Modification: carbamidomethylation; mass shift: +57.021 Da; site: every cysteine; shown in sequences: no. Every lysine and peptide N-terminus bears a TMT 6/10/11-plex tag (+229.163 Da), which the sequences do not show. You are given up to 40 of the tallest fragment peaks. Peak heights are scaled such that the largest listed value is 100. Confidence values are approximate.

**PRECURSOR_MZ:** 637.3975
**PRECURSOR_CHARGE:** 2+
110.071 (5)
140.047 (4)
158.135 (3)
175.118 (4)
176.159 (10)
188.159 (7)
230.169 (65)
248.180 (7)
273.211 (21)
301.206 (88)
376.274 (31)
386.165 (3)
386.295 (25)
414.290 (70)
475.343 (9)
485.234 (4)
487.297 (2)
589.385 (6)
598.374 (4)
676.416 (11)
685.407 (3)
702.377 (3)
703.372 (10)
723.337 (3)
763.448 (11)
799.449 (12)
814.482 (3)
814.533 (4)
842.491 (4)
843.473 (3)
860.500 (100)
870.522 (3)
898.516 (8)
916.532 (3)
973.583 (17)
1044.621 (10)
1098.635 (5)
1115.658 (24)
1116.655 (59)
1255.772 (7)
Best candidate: ALPSSNVK (99%)
PTMs: only the fixed ones | Molecular formula: C51[13C]8H102N12[15N]2O16 | Calculated monoisotopic mass: 1272.7807 Da | Backbone bonds with an ion: 7 of 7 | Source protein: AAA+ ATPase domain-containing protein (NEMVEDRAFT_v1g87696, A7RNA9) | Location: 207-214 | Protein's organism: Nematostella vectensis | Measured neutral mass: 1272.780 Da
Peak assignments: 230.169 (cleaved tag) | 273.211 (a1) | 301.206 (b1) | 376.274 (y1) | 386.165 (internal-PSSN) | 386.295 (a2) | 414.290 (b2) | 475.343 (y2) | 485.234 (internal-PSSNV) | 487.297 (y7^2) | 589.385 (y3) | 598.374 (b4) | 676.416 (y4) | 685.407 (b5) | 763.448 (y5) | 799.449 (b6) | 842.491 (y6-H2O) | 843.473 (y6-NH3) | 860.500 (y6) | 870.522 (a7) | 898.516 (b7) | 973.583 (y7)

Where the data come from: Sample species: Nematostella vectensis. Sample details: material: decellularized mesoglea (extracellular matrix). Enzymatic digestion was performed using trypsin. The mass spectrometer used for acquisition was Q Exactive.